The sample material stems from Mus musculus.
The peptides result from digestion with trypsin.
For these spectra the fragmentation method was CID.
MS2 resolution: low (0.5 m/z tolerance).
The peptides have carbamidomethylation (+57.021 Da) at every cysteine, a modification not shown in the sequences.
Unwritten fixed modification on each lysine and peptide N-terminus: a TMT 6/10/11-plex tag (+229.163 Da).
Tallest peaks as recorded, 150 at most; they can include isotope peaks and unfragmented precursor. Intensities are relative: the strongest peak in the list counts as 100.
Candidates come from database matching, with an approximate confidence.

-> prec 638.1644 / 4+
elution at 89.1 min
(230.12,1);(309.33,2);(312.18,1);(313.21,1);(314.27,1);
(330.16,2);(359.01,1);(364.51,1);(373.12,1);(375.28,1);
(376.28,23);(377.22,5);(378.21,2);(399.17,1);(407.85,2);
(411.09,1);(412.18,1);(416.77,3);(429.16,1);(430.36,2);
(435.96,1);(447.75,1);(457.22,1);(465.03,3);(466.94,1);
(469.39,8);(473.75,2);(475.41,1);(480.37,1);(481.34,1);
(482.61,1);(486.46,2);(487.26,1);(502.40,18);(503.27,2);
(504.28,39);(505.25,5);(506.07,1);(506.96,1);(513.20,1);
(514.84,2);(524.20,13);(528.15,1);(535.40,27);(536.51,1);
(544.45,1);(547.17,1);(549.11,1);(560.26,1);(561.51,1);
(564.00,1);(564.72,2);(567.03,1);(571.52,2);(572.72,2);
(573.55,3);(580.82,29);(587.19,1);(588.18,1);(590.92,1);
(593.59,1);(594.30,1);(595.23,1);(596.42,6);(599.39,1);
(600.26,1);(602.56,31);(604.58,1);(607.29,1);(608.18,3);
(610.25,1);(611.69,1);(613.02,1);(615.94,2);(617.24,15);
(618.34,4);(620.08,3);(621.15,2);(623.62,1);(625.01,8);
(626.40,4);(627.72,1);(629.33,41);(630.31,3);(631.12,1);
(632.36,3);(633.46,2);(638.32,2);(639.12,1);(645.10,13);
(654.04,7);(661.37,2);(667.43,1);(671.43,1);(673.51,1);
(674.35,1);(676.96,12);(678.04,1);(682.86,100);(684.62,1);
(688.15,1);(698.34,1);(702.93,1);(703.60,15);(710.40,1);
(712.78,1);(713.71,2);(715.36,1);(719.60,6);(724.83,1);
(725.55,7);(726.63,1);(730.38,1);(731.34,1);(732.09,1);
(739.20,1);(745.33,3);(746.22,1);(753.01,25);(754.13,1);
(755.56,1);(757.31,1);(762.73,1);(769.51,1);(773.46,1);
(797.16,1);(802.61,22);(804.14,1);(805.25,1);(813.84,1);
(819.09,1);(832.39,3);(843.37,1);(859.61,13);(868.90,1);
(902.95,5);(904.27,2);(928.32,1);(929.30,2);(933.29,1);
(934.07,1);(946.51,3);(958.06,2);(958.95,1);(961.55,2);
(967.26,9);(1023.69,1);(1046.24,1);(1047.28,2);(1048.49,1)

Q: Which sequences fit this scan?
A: KPIPLLSVVVVNSQLQK
Confidence in the match: almost certain, 99%

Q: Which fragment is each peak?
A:
* 376.28 = y1
* 504.28 = y2
* 617.24 = y3
* 745.33 = y4
* 832.39 = y5
* 416.77 = y5++
* 946.51 = y6
* 572.72 = y8++
* 654.04 = b8++
* 703.60 = b9++
* 753.01 = b10++
* 802.61 = b11++
* 859.61 = b12++
* 902.95 = b13++
* 967.26 = b14++
* 645.10 = b8-H2O++
* 377.22 = y1 isotope
* 505.25 = y2 isotope
* 618.34 = y3 isotope
* 746.22 = y4 isotope

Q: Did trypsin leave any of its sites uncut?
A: It has none.

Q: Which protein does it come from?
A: Acyl-coenzyme A thioesterase THEM4 (Them4, Q3UUI3), residues 176 to 192.

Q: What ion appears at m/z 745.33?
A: m/z 745.33 is labelled y4, which refers to the last 4 residues (QLQK), charge 1+.

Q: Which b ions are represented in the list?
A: b8, b9, b10, b11, b12, b13 and b14.